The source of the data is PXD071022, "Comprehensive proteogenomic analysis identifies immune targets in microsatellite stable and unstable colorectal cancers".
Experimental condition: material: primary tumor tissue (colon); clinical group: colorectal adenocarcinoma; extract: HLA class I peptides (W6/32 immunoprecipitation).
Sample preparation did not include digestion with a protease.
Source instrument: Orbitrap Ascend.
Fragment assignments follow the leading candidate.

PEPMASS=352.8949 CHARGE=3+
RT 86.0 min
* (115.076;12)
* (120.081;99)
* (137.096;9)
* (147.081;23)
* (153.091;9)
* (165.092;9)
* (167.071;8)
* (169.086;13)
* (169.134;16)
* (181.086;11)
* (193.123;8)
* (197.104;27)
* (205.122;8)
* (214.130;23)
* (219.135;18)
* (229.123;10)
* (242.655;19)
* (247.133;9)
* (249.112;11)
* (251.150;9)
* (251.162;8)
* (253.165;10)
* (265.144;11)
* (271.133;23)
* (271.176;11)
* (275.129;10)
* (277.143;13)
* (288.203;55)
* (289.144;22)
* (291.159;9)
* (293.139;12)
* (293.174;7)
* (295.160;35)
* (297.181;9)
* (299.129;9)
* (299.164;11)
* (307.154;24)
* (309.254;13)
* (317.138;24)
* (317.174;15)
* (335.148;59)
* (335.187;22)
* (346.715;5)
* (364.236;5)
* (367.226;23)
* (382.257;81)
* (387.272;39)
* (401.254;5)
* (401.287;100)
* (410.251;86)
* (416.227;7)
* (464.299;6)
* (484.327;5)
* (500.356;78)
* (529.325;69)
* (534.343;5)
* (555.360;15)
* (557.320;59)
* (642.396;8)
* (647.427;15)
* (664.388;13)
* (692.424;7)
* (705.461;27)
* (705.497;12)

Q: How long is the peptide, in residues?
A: Residues: 9.

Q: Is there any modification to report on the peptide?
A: No, none.

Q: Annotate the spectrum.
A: {"288.203": "y2 +RI", "401.287": "y3 +I", "500.356": "y4 +V", "647.427": "y5 +F", "214.130": "b2 +GR", "410.251": "b4 +PV", "557.320": "b5 +F", "271.176": "y2-NH3", "197.104": "b2-NH3", "293.174": "b3-H2O", "382.257": "a4", "529.325": "a5", "120.081": "Imm-F"}

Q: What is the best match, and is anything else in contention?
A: GRPVFVIRI
Est. probability: 99%
Competing matches: none

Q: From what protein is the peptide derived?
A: Histone-lysine N-methyltransferase 2C (KMT2C, Q8NEZ4), residues 4607 to 4615.